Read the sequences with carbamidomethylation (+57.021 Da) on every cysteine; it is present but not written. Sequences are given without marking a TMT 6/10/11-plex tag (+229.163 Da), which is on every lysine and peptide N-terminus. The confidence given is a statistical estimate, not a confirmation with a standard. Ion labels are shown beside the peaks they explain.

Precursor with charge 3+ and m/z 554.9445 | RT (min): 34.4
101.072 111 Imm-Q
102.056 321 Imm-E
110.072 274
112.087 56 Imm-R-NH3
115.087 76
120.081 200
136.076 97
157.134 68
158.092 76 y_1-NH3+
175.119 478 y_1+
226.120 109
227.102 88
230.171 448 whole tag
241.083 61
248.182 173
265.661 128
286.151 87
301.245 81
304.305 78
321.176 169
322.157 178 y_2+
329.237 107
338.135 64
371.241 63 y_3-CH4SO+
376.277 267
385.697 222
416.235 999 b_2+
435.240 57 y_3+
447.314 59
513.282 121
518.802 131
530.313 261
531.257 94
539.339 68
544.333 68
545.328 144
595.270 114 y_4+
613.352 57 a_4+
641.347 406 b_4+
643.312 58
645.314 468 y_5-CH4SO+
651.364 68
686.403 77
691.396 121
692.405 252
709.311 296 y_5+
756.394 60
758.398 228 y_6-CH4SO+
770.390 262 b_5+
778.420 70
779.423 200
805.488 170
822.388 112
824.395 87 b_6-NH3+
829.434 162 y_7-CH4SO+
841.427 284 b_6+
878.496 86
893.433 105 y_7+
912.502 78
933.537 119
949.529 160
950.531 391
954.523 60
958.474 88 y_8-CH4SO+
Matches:
1. ADPQEAINCLM[Oxidation]R | confident, 99%
Modified residues: oxidation on M11
Theoretical neutral mass: 1661.8068 Da
Mass error: +2.9 ppm
Matched intensity: 50%
Bond coverage: 9 of 11
From protein: Alpha-soluble NSF attachment protein (Napa, P54921)
Residues: 95-106
Residues the ladder does not order: A1-D2, P3-Q4

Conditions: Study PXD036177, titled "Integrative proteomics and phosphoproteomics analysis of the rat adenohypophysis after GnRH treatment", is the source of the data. In terms of species, the sample is from Rattus norvegicus. The study asks how gonadotropin-releasing hormone (GnRH) stimulation changes protein abundance and protein phosphorylation in the rat adenohypophysis, in relation to FSH synthesis and secretion. Male rats received a GnRH analog (gonadorelin) or served as negative controls, three pooled replicates per group. Samples were TMT-labelled, combined, fractionated by high-pH HPLC and analysed for the proteome and an IMAC-enriched phosphoproteome. The sample: material: adenohypophysis; multiplexed conditions: negative control and GnRH (gonadorelin) treated. Peptides were generated by digestion with trypsin. Spectra were acquired by HCD fragmentation; the instrument was Q Exactive HF.